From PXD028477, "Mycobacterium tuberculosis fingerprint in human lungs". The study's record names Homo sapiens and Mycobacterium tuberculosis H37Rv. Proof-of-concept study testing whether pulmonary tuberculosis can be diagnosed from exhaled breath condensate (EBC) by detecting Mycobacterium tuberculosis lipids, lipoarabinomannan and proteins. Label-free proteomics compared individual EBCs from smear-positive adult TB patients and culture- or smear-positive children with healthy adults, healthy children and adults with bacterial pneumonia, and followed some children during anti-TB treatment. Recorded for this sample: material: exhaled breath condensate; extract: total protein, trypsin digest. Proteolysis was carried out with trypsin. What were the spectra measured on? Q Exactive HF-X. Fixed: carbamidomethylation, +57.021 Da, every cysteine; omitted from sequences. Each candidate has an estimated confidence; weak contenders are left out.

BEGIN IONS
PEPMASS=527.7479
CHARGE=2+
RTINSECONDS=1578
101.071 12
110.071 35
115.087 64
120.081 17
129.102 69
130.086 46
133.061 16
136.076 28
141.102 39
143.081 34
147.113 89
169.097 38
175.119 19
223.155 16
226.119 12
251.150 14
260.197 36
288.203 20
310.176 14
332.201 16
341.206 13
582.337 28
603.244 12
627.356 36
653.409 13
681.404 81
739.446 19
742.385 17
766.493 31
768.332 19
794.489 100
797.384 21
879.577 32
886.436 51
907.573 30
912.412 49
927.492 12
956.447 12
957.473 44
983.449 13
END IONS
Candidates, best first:
1. AADDMQLYK [0.99]
PTMs: none; Molecular formula: C45H71N11O16S; Matched intensity: 35%; Backbone bonds with an ion: 5 of 8; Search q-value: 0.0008; Protein: Glutamine synthetase (glnA1, P9WN39); Precursor neutral mass: 1053.481 Da; Termini: one end was not made by the enzyme; Stretches of unproven order: D4-L7
Peaks accounted for:
y1: 147.113
y1-H2O: 129.102
a2: 115.087
y7: 912.412
y1-NH3: 130.086
b2: 143.081
imm. Y: 136.076
y6: 797.384
y2: 310.176
y8: 983.449
imm. Q: 101.071